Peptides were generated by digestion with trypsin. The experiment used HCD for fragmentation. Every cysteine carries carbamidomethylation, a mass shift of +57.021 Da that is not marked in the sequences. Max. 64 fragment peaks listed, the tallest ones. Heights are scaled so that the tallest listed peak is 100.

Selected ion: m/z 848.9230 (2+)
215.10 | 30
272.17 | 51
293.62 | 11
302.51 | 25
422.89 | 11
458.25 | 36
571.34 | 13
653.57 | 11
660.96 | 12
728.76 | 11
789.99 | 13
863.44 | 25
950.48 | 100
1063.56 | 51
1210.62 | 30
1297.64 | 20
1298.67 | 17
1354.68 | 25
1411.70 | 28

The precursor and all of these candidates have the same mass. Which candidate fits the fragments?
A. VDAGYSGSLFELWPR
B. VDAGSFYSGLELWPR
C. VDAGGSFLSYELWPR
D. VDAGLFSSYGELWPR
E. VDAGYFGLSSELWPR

Best fit: C
Series b and y, matched ions: 6 for A, 6 for B, 11 for C, 6 for D and 6 for E.

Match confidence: 0.99
Annotation: 215.10: b2, 272.17: y2, 458.25: y3, 571.34: y4, 863.44: y6, 950.48: y7, 1063.56: y8, 1210.62: y9, 1297.64: y10, 1354.68: y11, 1411.70: y12